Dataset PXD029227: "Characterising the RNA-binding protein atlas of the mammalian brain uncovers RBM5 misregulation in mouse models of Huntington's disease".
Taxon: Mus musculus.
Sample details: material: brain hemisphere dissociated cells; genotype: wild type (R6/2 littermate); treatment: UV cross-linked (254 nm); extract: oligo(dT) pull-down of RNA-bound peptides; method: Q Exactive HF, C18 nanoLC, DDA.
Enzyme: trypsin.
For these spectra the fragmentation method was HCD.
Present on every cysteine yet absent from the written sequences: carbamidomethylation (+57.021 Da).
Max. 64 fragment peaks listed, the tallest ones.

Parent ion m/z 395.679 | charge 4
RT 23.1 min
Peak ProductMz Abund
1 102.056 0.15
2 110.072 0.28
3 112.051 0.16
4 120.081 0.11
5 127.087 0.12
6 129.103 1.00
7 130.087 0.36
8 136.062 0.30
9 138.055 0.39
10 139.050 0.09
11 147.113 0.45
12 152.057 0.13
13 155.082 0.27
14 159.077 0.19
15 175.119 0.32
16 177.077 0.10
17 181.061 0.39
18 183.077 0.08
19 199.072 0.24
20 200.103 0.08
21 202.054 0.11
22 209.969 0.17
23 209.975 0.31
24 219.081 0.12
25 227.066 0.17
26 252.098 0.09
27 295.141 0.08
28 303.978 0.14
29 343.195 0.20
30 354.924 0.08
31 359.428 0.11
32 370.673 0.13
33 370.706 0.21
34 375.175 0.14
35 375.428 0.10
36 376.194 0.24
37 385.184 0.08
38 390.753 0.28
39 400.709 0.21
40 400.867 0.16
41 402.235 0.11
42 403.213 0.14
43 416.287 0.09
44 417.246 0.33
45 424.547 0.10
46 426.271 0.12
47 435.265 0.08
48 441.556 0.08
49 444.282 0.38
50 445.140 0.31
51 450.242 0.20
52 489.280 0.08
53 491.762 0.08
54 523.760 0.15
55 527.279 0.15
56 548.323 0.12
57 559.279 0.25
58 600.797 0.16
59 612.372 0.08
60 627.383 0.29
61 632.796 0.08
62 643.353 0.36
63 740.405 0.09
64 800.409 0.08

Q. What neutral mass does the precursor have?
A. 1578.687 Da, which is the difference m/z − 1.00728 multiplied by 4.

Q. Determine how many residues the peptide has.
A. Residues: 13.

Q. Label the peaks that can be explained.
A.
y(1)-18: 129.10
y(1): 147.11
y(1)-17: 130.09
b(4)-18: 445.14
immonium H: 110.07
y(9)^2+: 559.28
y(6)^2+: 400.71
y(5)^2+: 343.20
y(7)^2+: 450.24
b(2)-18: 227.07
y(10)-64^2+: 600.80
y(9)-64^2+: 527.28
y(8)^2+: 523.76
a(1): 102.06
y(4): 548.32
y(8)-64^2+: 491.76
y(6): 800.41
y(10)^2+: 632.80

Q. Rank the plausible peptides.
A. EDAM(+15.99)AM(+15.99)VDHCLKK, probability 99%

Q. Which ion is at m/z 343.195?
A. The ion y(5)^2+ accounts for m/z 343.195: the last 5 residues (HCLKK), charge 2+.